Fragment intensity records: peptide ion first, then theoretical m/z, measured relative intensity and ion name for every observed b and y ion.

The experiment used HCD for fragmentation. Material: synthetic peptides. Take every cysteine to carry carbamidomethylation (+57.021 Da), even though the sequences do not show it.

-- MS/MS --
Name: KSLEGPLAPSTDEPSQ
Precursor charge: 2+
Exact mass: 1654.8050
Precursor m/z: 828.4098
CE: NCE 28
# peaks
productMz 147.076 | relInt 17 | id y1
productMz 216.134 | relInt 1 | id b2
productMz 234.108 | relInt 16 | id y2
productMz 329.218 | relInt 1 | id b3
productMz 331.161 | relInt 100 | id y3
productMz 458.261 | relInt 6 | id b4
productMz 460.204 | relInt 5 | id y4
productMz 515.282 | relInt 3 | id b5
productMz 575.231 | relInt 1 | id y5
productMz 598.812 | relInt 1 | id b12^2
productMz 612.335 | relInt 1 | id b6
productMz 663.333 | relInt 3 | id b13^2
productMz 676.278 | relInt 2 | id y6
productMz 711.859 | relInt 2 | id b14^2
productMz 725.419 | relInt 15 | id b7
productMz 755.375 | relInt 1 | id b15^2
productMz 763.310 | relInt 1 | id y7
productMz 796.456 | relInt 78 | id b8
productMz 860.363 | relInt 57 | id y8
productMz 893.509 | relInt 2 | id b9
productMz 931.400 | relInt 8 | id y9
productMz 980.541 | relInt 3 | id b10
productMz 1081.589 | relInt 4 | id b11
productMz 1141.537 | relInt 2 | id y11
productMz 1196.616 | relInt 6 | id b12
productMz 1198.559 | relInt 3 | id y12
productMz 1325.658 | relInt 34 | id b13
productMz 1509.743 | relInt 1 | id b15

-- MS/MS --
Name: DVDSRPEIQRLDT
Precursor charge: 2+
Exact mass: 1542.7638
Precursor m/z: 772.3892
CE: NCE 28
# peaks
productMz 120.066 | relInt 1 | id y1
productMz 215.103 | relInt 2 | id b2
productMz 235.092 | relInt 1 | id y2
productMz 330.130 | relInt 2 | id b3
productMz 417.162 | relInt 1 | id b4
productMz 486.261 | relInt 1 | id y8^2
productMz 504.278 | relInt 1 | id y4
productMz 564.312 | relInt 1 | id y9^2
productMz 573.263 | relInt 7 | id b5
productMz 598.805 | relInt 8 | id b10^2
productMz 607.828 | relInt 100 | id y10^2
productMz 632.336 | relInt 1 | id y5
productMz 655.347 | relInt 5 | id b11^2
productMz 665.341 | relInt 3 | id y11^2
productMz 712.860 | relInt 55 | id b12^2
productMz 714.876 | relInt 29 | id y12^2
productMz 745.420 | relInt 5 | id y6
productMz 799.358 | relInt 5 | id b7
productMz 874.463 | relInt 1 | id y7
productMz 912.442 | relInt 2 | id b8
productMz 971.516 | relInt 14 | id y8
productMz 1040.501 | relInt 2 | id b9

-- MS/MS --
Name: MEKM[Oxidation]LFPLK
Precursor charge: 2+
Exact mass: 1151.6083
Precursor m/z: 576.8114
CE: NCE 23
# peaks
productMz 147.113 | relInt 44 | id y1
productMz 260.197 | relInt 10 | id y2
productMz 261.090 | relInt 35 | id b2
productMz 357.250 | relInt 88 | id y3
productMz 389.185 | relInt 16 | id b3
productMz 446.770 | relInt 100 | id y7^2
productMz 504.318 | relInt 27 | id y4
productMz 511.291 | relInt 34 | id y8^2
productMz 617.402 | relInt 16 | id y5
productMz 649.305 | relInt 17 | id b5
productMz 764.438 | relInt 38 | id y6
productMz 796.373 | relInt 71 | id b6
productMz 892.532 | relInt 70 | id y7
productMz 1006.510 | relInt 50 | id b8
productMz 1021.575 | relInt 21 | id y8

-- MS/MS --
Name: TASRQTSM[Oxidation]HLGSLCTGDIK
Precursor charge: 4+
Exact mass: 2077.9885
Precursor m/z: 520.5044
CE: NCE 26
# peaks
productMz 147.113 | relInt 16 | id y1
productMz 173.092 | relInt 24 | id b2
productMz 260.197 | relInt 50 | id y2
productMz 267.150 | relInt 8 | id y5^2
productMz 347.165 | relInt 17 | id y6^2
productMz 375.224 | relInt 3 | id y3
productMz 425.203 | relInt 3 | id b12^3
productMz 432.245 | relInt 31 | id y4
productMz 508.733 | relInt 12 | id b9^2
productMz 516.242 | relInt 19 | id b14^3
productMz 533.293 | relInt 88 | id y5
productMz 565.275 | relInt 16 | id b10^2
productMz 593.785 | relInt 14 | id b11^2
productMz 636.309 | relInt 64 | id y17^3
productMz 637.301 | relInt 100 | id b12^2
productMz 659.988 | relInt 23 | id y18^3
productMz 674.323 | relInt 8 | id y12^2
productMz 693.324 | relInt 45 | id y6
productMz 693.843 | relInt 57 | id b13^2
productMz 773.859 | relInt 13 | id b14^2
productMz 824.383 | relInt 10 | id b15^2
productMz 950.461 | relInt 13 | id y9

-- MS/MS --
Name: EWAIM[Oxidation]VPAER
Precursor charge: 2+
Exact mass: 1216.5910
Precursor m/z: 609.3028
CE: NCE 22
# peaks
productMz 175.119 | relInt 4 | id y1
productMz 304.162 | relInt 1 | id y2
productMz 316.129 | relInt 19 | id b2
productMz 359.681 | relInt 4 | id y6^2
productMz 375.199 | relInt 3 | id y3
productMz 387.166 | relInt 22 | id b3
productMz 416.223 | relInt 29 | id y7^2
productMz 451.742 | relInt 24 | id y8^2
productMz 472.251 | relInt 100 | id y4
productMz 500.250 | relInt 7 | id b4
productMz 544.781 | relInt 6 | id y9^2
productMz 571.320 | relInt 45 | id y5
productMz 647.286 | relInt 7 | id b5
productMz 718.355 | relInt 97 | id y6
productMz 746.354 | relInt 11 | id b6
productMz 831.439 | relInt 36 | id y7
productMz 902.476 | relInt 54 | id y8
productMz 1043.487 | relInt 1 | id b9

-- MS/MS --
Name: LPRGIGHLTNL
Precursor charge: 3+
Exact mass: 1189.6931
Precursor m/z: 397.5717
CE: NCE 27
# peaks
productMz 132.102 | relInt 23 | id y1
productMz 246.145 | relInt 2 | id y2
productMz 366.219 | relInt 97 | id b7^2
productMz 422.761 | relInt 68 | id b8^2
productMz 424.267 | relInt 2 | id b4
productMz 473.285 | relInt 51 | id b9^2
productMz 530.307 | relInt 100 | id b10^2
productMz 537.351 | relInt 6 | id b5
productMz 539.312 | relInt 10 | id y10^2
productMz 594.372 | relInt 10 | id b6
productMz 731.431 | relInt 45 | id b7
productMz 844.515 | relInt 2 | id b8

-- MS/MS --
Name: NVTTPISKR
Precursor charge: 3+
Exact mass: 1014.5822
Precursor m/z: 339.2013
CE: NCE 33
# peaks
productMz 175.119 | relInt 33 | id y1
productMz 195.627 | relInt 4 | id y3^2
productMz 214.119 | relInt 4 | id b2
productMz 252.169 | relInt 3 | id y4^2
productMz 300.695 | relInt 80 | id y5^2
productMz 303.214 | relInt 10 | id y2
productMz 351.219 | relInt 11 | id y6^2
productMz 390.246 | relInt 94 | id y3
productMz 503.330 | relInt 49 | id y4
productMz 600.383 | relInt 100 | id y5
productMz 701.430 | relInt 4 | id y6
productMz 802.478 | relInt 1 | id y7

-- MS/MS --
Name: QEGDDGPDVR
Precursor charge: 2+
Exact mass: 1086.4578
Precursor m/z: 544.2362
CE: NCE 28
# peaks
productMz 175.119 | relInt 44 | id y1
productMz 258.108 | relInt 23 | id b2
productMz 274.187 | relInt 50 | id y2
productMz 315.130 | relInt 4 | id b3
productMz 389.214 | relInt 4 | id y3
productMz 486.267 | relInt 37 | id y4
productMz 543.289 | relInt 100 | id y5
productMz 658.315 | relInt 42 | id y6
productMz 773.342 | relInt 5 | id y7
productMz 830.364 | relInt 63 | id y8

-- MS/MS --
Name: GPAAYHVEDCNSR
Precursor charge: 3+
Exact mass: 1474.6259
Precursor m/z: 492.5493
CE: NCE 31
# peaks
productMz 155.081 | relInt 41 | id b2
productMz 175.119 | relInt 16 | id y1
productMz 226.119 | relInt 22 | id b3
productMz 508.714 | relInt 55 | id y8^2
productMz 536.225 | relInt 12 | id y4
productMz 590.246 | relInt 28 | id y9^2
productMz 625.765 | relInt 31 | id y10^2
productMz 651.252 | relInt 16 | id y5
productMz 651.264 | relInt 16 | id b12^2
productMz 661.283 | relInt 100 | id y11^2
productMz 780.294 | relInt 41 | id y6
productMz 879.362 | relInt 37 | id y7
productMz 1016.421 | relInt 6 | id y8

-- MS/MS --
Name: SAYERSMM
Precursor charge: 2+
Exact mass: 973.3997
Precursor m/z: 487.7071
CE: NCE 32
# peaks
productMz 150.058 | relInt 22 | id y1
productMz 159.076 | relInt 25 | id b2
productMz 281.099 | relInt 2 | id y2
productMz 322.140 | relInt 1 | id b3
productMz 347.661 | relInt 1 | id b6^2
productMz 368.131 | relInt 1 | id y3
productMz 408.673 | relInt 4 | id y6^2
productMz 451.182 | relInt 1 | id b4
productMz 524.232 | relInt 18 | id y4
productMz 607.283 | relInt 5 | id b5
productMz 653.275 | relInt 46 | id y5
productMz 694.315 | relInt 9 | id b6
productMz 816.338 | relInt 100 | id y6
productMz 825.356 | relInt 6 | id b7
productMz 887.375 | relInt 9 | id y7

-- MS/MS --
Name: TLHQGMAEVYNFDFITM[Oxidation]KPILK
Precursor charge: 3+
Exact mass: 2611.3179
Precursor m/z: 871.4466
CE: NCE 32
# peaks
productMz 147.113 | relInt 33 | id y1
productMz 187.144 | relInt 20 | id y3^2
productMz 215.139 | relInt 5 | id b2
productMz 260.197 | relInt 33 | id y2
productMz 352.198 | relInt 67 | id b3
productMz 373.281 | relInt 4 | id y3
productMz 423.760 | relInt 8 | id y7^2
productMz 434.703 | relInt 12 | id b8^2
productMz 470.334 | relInt 100 | id y4
productMz 480.257 | relInt 25 | id b4
productMz 484.237 | relInt 9 | id b9^2
productMz 537.278 | relInt 13 | id b5
productMz 553.836 | relInt 10 | id y9^2
productMz 565.769 | relInt 3 | id b10^2
productMz 598.429 | relInt 26 | id y5
productMz 611.349 | relInt 6 | id y10^2
productMz 622.790 | relInt 5 | id b11^2
productMz 668.318 | relInt 20 | id b6
productMz 684.883 | relInt 7 | id y11^2
productMz 696.324 | relInt 8 | id b12^2
productMz 739.356 | relInt 30 | id b7
productMz 741.905 | relInt 3 | id y12^2
productMz 745.464 | relInt 18 | id y6
productMz 753.838 | relInt 8 | id b13^2
productMz 823.437 | relInt 5 | id y13^2
productMz 827.372 | relInt 3 | id b14^2
productMz 846.512 | relInt 71 | id y7
productMz 868.398 | relInt 94 | id b8
productMz 959.596 | relInt 32 | id y8
productMz 967.467 | relInt 89 | id b9
productMz 1067.042 | relInt 4 | id y18^2
productMz 1106.664 | relInt 25 | id y9
productMz 1130.530 | relInt 24 | id b10
productMz 1221.691 | relInt 26 | id y10
productMz 1244.573 | relInt 19 | id b11
productMz 1368.760 | relInt 14 | id y11
productMz 1391.641 | relInt 4 | id b12
productMz 1482.802 | relInt 10 | id y12
productMz 1506.668 | relInt 8 | id b13
productMz 1645.866 | relInt 6 | id y13
productMz 1653.737 | relInt 4 | id b14
productMz 1766.821 | relInt 2 | id b15

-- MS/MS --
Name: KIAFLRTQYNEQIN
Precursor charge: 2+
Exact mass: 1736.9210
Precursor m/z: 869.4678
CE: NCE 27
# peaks
productMz 133.061 | relInt 6 | id y1
productMz 242.186 | relInt 7 | id b2
productMz 246.145 | relInt 9 | id y2
productMz 313.223 | relInt 3 | id b3
productMz 374.203 | relInt 4 | id y3
productMz 503.246 | relInt 2 | id y4
productMz 573.376 | relInt 3 | id b5
productMz 618.348 | relInt 5 | id b10^2
productMz 682.870 | relInt 23 | id b11^2
productMz 729.477 | relInt 4 | id b6
productMz 746.899 | relInt 100 | id b12^2
productMz 803.441 | relInt 66 | id b13^2
productMz 958.583 | relInt 9 | id b8
productMz 1121.647 | relInt 9 | id b9
productMz 1165.560 | relInt 5 | id y9
productMz 1235.690 | relInt 5 | id b10
productMz 1364.732 | relInt 12 | id b11
productMz 1492.791 | relInt 3 | id b12
productMz 1496.749 | relInt 4 | id y12

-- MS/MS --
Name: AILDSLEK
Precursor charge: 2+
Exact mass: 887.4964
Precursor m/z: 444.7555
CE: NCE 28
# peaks
productMz 147.113 | relInt 13 | id y1
productMz 185.128 | relInt 30 | id b2
productMz 276.155 | relInt 4 | id y2
productMz 298.213 | relInt 1 | id b3
productMz 352.695 | relInt 4 | id y6^2
productMz 389.239 | relInt 2 | id y3
productMz 409.237 | relInt 3 | id y7^2
productMz 476.271 | relInt 10 | id y4
productMz 591.298 | relInt 18 | id y5
productMz 704.383 | relInt 100 | id y6
productMz 817.467 | relInt 3 | id y7